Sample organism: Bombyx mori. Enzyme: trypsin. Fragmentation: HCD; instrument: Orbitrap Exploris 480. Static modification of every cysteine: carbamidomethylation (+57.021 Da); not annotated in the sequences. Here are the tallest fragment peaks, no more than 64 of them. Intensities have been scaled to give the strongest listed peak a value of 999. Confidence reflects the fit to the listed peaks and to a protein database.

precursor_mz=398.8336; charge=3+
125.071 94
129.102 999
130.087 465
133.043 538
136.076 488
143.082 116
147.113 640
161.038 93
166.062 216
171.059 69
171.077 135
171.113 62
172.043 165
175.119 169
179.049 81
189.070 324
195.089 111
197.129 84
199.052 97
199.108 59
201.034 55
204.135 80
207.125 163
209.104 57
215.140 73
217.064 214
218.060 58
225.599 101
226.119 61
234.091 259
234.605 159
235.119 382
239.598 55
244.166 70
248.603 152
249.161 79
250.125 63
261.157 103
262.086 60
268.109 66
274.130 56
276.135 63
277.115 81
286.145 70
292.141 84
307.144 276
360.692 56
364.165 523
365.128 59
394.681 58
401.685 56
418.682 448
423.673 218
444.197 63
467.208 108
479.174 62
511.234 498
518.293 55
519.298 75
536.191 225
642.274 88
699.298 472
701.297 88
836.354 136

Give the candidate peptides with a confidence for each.
CTPHGMFGCK, very high, 99%

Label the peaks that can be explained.
y1-H2O (129.102), y1-NH3 (130.087), a1 (133.043), y1 (147.113), int. TP-CO (171.113), int. GM (189.070), int. HG (195.089), int. TP (199.108), int. PH-CO (207.125), int. GC (218.060), a2 (234.091), int. PH (235.119), b4-H2O++ (239.598), b4++ (248.603), b2 (262.086), b5-H2O++ (268.109), b5++ (277.115), int. PHG (292.141), y2 (307.144), y3 (364.165), int. FGC (365.128), y7++ (418.682), y8++ (467.208), y4 (511.234), y5 (642.274), y6 (699.298), y7 (836.354)

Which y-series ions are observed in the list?
y1, y2, y3, y4, y5, y6, y7 and y8.

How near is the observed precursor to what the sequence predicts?
The calculated m/z is 398.8333, so the error is +0.8 ppm.

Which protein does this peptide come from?
EGF-like domain-containing protein (692651, A0A8R2R6E2), residues 1581 to 1590; it is shared, with other genes numbering 1.